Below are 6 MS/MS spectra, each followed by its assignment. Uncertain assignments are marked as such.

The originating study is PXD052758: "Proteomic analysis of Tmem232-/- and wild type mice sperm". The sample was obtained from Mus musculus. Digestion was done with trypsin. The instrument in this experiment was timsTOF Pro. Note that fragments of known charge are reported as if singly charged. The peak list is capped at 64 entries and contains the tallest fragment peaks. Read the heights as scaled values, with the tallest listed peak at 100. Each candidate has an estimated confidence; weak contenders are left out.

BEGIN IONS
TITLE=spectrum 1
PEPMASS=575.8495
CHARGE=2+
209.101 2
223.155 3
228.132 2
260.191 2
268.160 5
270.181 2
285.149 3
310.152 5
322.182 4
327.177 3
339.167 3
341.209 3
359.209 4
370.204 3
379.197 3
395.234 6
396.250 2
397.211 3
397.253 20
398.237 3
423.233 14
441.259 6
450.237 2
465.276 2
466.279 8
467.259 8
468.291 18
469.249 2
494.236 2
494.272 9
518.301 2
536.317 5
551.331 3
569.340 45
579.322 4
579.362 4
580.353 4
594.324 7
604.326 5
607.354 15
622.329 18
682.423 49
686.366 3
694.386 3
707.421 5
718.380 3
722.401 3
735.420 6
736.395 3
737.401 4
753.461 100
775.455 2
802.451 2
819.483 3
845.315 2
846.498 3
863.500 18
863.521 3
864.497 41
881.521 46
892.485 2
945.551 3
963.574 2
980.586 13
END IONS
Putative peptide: GLVQALTAHLK - confident
Share of listed intensity explained: 67%
From protein: Monofunctional C1-tetrahydrofolate synthase, mitochondrial (Mthfd1l, Q3V3R1)
Fragment ions: 209.101 int AH, 228.132 int VQ, 270.181 b(3), 310.152 int TAH, 397.253 y(3), 398.237 b(4), 423.233 int LTAH, 441.259 y(8)++, 468.291 y(4), 551.331 y(5)-H2O, 569.340 y(5), 682.423 y(6), 753.461 y(7), 863.500 y(8)-H2O, 864.497 y(8)-NH3, 881.521 y(8), 963.574 y(9)-NH3, 980.586 y(9)

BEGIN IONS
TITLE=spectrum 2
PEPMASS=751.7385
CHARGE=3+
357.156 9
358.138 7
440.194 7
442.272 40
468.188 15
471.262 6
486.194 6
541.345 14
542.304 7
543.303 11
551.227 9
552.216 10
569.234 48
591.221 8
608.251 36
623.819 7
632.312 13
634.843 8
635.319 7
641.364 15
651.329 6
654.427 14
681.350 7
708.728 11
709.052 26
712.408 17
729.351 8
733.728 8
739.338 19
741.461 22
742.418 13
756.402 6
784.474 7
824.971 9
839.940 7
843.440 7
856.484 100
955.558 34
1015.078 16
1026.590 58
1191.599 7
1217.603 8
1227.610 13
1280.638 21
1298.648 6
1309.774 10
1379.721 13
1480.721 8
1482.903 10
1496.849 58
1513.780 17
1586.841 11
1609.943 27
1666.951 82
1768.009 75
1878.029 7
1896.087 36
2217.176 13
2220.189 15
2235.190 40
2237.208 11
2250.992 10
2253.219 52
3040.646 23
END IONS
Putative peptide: EPMQTGIKAVDSLVPIGRGQ[Deamidated]R - tentative
Fragment ions: 357.156 int PMQ, 358.138 b(3), 468.188 b(4)-H2O, 486.194 b(4), 569.234 b(5)-H2O, 739.338 b(7)-H2O, 824.971 y(16)-H2O++, 1496.849 y(14), 1609.943 y(15), 1666.951 y(16), 1768.009 y(17), 1878.029 y(18)-H2O, 1896.087 y(18)

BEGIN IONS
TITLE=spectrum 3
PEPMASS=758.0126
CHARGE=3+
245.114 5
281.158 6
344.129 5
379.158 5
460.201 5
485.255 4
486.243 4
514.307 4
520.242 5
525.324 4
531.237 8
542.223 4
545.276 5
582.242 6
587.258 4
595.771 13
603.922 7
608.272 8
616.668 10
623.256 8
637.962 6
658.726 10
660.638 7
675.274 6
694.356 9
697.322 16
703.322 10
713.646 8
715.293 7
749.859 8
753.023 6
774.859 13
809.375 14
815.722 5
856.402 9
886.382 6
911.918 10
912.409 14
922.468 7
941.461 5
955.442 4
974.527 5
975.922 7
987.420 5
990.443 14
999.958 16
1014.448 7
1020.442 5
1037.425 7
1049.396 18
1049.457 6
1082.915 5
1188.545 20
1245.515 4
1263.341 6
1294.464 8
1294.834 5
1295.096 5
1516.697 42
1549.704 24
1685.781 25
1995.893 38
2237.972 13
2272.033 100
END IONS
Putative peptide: FQSSHHSTDITSLDQYVER plus a sodium ion in place of a proton (+21.982 Da), site not determined - fairly confident
From protein: Endoplasmin (Hsp90b1, P08113)
Fragment ions: 520.242 int LDQY, 587.258 b(5), 623.256 b(11)-H2O++, 694.356 y(5), 774.859 y(13)++, 809.375 y(6), 911.918 y(15)++, 912.409 b(8), 922.468 y(7), 955.442 y(16)++, 975.922 b(17)-H2O++, 990.443 y(17)-NH3++, 1049.396 b(9), 1049.457 b(18)++, 1245.515 b(11)-H2O, 1685.781 y(14), 2272.033 p

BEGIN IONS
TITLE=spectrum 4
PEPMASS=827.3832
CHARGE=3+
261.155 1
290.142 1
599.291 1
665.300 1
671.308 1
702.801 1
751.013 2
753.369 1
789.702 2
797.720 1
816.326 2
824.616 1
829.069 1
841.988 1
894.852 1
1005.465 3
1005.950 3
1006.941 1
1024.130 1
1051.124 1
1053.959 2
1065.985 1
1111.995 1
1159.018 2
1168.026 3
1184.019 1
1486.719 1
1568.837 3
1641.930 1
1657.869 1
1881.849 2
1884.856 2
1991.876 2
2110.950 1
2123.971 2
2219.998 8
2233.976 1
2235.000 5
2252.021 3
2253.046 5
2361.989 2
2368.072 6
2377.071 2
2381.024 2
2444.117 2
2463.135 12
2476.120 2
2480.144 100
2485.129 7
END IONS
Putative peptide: IDQLEC[Carbamidomethyl]DHQLIQEALIFDNK with a calcium ion in place of two protons (+37.947 Da) (unlocalised) - tentative
Fragment ions: 261.155 y(2), 1005.950 y(16)++, 1053.959 y(17)-NH3++, 1159.018 b(19)-NH3++, 1184.019 y(19)++, 1568.837 y(13), 1881.849 y(15), 2123.971 y(17), 2219.998 b(18), 2235.000 y(18)-NH3, 2252.021 y(18), 2480.144 p

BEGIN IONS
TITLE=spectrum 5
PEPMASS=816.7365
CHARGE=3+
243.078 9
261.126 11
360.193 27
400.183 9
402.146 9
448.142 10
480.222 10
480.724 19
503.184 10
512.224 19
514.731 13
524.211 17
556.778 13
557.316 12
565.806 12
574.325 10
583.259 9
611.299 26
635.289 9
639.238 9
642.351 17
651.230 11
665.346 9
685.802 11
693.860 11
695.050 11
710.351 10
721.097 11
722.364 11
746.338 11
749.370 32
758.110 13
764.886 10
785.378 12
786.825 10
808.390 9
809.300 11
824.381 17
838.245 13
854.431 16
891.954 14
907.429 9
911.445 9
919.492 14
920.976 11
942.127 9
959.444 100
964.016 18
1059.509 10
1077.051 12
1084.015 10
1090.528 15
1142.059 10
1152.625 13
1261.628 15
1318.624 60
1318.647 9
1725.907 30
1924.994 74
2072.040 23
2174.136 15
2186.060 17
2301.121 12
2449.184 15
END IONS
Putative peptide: FN[Deamidated]NFSLNLNTNHGHILVDYSK - tentative; else FNN[Deamidated]FSLNLNTNHGHILVDYSK - doubtful
Fragment ions (top candidate): 512.224 y(4), 524.211 b(4), 611.299 y(5), 749.370 y(13)++, 854.431 y(15)-NH3++, 1142.059 y(20)-H2O++, 1924.994 y(17), 2072.040 y(18), 2186.060 y(19), 2301.121 y(20)

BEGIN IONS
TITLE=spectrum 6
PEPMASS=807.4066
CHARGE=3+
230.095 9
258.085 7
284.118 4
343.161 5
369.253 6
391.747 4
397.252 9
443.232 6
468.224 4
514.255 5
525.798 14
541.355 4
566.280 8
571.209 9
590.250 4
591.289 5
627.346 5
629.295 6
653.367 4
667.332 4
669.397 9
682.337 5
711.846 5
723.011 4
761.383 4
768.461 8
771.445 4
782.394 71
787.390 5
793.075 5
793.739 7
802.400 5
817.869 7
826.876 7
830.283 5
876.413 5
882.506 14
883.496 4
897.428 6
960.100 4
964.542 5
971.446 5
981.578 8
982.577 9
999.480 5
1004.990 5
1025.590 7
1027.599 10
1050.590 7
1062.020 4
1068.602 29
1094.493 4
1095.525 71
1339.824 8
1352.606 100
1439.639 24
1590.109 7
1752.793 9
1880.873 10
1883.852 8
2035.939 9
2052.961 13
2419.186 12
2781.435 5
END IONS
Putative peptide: no confident match